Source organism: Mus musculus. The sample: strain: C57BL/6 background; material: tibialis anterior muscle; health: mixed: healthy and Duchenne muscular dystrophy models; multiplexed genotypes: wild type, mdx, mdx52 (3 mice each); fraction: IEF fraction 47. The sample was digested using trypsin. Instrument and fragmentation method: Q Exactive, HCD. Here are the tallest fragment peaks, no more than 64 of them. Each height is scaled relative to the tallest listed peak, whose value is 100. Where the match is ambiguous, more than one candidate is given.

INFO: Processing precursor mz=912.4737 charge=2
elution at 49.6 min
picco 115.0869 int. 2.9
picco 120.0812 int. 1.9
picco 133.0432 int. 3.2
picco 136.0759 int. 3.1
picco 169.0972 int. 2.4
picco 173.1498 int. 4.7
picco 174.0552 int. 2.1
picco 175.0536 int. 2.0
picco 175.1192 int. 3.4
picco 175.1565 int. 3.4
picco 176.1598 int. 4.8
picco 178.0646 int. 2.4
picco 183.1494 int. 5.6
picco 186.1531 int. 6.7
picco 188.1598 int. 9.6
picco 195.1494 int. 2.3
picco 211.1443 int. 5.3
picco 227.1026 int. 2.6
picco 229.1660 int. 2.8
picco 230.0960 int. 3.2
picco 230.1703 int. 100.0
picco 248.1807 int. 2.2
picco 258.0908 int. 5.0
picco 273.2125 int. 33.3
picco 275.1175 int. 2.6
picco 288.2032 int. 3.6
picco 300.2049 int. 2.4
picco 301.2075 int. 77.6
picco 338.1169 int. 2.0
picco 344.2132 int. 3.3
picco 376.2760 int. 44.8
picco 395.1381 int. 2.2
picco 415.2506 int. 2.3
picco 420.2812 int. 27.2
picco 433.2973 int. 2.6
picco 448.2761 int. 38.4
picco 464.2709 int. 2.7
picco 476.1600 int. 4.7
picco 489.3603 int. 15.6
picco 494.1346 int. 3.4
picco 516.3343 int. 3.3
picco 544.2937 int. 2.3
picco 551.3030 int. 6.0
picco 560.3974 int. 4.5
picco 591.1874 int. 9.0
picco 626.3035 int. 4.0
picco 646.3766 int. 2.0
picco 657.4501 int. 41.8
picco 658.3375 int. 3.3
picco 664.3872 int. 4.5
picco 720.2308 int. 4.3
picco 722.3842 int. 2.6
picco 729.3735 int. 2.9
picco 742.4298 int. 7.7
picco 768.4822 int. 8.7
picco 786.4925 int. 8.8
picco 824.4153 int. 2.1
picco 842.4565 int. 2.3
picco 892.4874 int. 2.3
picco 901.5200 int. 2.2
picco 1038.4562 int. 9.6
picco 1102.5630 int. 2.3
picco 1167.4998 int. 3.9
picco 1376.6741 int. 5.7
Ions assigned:
376.2760 y1
489.3603 y2
560.3974 y3
657.4501 y4
786.4925 y5
901.5200 y6
1376.6741 y9
301.2075 b1
448.2761 b2
1038.4562 b6
1167.4998 b7
768.4822 y5-H2O
1102.5630 y7-NH3
273.2125 a1
420.2812 a2
169.0972 internal-PA
227.1026 internal-EP
230.0960 internal-PC(cam)-CO
258.0908 internal-PC(cam)
476.1600 internal-PC(cam)W(diox)
494.1346 internal-C(cam)W(diox)D
591.1874 internal-PC(cam)W(diox)D
720.2308 internal-PC(cam)W(diox)DE
120.0812 imm(F)
133.0432 imm(C(cam))
230.1703 cleaved tag
Best hit: (tmt)-AFPC(cam)W(diox)DEPAIK(tmt) (probable, 90%)
PTMs: a TMT 6/10/11-plex tag on the N-terminus, carbamidomethylation on C4, dioxidation on W5 and a TMT 6/10/11-plex tag on K11 | Molecular formula: C78[13C]8H128N16[15N]2O23S | Calculated monoisotopic mass: 1822.9330 Da | Precursor error: -0.1 ppm | Share of listed intensity explained: 78% | Backbone bonds with an ion: 8 of 10 | Protein match: Puromycin-sensitive aminopeptidase (Npepps, Q11011) | Observed mass: 1822.933 Da | Residues whose order the peaks leave open: P3-W5